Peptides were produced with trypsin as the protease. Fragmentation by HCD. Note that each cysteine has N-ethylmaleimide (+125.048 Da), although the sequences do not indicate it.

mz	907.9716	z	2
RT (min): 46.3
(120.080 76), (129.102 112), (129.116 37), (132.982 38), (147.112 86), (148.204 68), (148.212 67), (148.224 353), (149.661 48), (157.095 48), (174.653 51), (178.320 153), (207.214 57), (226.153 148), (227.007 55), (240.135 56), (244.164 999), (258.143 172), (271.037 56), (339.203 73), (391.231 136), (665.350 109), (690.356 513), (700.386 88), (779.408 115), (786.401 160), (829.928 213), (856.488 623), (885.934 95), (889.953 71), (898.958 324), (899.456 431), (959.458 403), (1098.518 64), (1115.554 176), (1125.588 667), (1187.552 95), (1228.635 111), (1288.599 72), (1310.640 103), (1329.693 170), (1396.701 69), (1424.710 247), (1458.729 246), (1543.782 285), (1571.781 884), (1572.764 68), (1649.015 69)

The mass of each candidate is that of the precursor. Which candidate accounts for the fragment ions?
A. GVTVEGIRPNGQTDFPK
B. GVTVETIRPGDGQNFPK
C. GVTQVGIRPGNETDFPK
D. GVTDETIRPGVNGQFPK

Best fit: B
Matches among the b and y ions: 13 for A, 20 for B, 10 for C and 12 for D.

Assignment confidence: 99%
Assigned peaks:
  120.08 immonium F
  129.10 a2
  147.11 y1
  157.10 b2
  226.15 y2-18
  240.14 b3-18
  244.16 y2
  258.14 b3
  339.20 b4-18
  391.23 y3
  665.35 y12^2
  690.36 y6
  700.39 b7
  779.41 y14^2
  786.40 b15^2
  829.93 y15^2
  856.49 b8
  898.96 parent-18^2
  899.46 parent-17^2
  959.46 y9
  1098.52 y10-17
  1115.55 y10
  1125.59 b11
  1228.64 y11
  1329.69 y12
  1424.71 b14
  1458.73 y13
  1543.78 a15
  1571.78 b15